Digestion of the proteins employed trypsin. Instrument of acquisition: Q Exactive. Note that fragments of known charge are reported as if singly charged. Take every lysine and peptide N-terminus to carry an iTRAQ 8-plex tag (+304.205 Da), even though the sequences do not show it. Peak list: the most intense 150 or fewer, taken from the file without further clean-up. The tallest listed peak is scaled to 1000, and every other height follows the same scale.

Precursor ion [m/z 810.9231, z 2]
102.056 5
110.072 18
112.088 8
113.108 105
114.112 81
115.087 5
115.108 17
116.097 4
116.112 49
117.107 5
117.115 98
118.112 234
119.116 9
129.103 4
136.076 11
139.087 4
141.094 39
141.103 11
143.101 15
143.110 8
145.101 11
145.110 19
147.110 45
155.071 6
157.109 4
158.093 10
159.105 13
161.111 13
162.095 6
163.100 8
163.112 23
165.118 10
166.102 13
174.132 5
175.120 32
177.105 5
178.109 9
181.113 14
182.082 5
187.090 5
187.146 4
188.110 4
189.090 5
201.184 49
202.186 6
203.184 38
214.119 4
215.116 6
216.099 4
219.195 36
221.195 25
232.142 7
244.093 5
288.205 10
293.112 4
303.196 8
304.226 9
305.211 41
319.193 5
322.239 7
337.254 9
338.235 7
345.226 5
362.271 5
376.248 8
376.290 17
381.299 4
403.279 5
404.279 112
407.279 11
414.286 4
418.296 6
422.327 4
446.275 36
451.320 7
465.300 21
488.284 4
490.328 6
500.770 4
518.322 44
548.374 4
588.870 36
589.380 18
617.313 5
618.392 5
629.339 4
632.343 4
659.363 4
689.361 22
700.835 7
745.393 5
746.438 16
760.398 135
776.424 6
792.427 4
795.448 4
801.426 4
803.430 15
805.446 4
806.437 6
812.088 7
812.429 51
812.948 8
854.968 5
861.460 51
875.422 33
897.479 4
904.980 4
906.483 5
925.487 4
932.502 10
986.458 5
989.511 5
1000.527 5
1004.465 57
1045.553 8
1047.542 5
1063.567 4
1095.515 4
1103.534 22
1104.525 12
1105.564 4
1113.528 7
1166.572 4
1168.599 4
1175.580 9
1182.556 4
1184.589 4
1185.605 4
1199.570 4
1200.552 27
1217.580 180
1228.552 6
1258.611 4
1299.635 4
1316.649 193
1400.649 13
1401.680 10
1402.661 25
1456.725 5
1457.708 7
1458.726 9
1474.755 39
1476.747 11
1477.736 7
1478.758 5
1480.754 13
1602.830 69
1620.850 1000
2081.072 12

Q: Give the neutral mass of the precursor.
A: From (m/z − 1.00728) × 2 we get 1619.832 Da.

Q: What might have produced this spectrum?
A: VNVEDAGGETLGR
Match confidence: confident

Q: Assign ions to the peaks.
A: imm(E) at 102.056, imm(R-NH3) at 112.088, reporter at 113.108, reporter at 114.112, reporter at 115.108, reporter at 116.112, reporter at 117.107, reporter at 117.115, reporter at 118.112, reporter at 119.116, y1-H2O at 157.109, y1-NH3 at 158.093, y1 at 175.120, y2-NH3 at 215.116, y2 at 232.142, int(DAG) at 244.093, intact tag at 305.211, y3 at 345.226, a1 at 376.290, b1 at 404.279, y4 at 446.275, a2 at 490.328, b2 at 518.322, y6 at 632.343, y7 at 689.361, b4 at 746.438, y8 at 760.398, b5 at 861.460, y9 at 875.422, b6 at 932.502, y10-H2O at 986.458, b7 at 989.511, y10 at 1004.465, y11 at 1103.534, b9 at 1175.580, y12-H2O at 1199.570, y12-NH3 at 1200.552, y12 at 1217.580, b10-H2O at 1258.611, p at 1620.850

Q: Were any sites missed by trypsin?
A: No missed cleavages.

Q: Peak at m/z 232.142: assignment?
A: m/z 232.142: y2, the last 2 residues (GR), charge 1+.

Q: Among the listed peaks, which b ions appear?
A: b1, b2, b4, b5, b6, b7 and b9.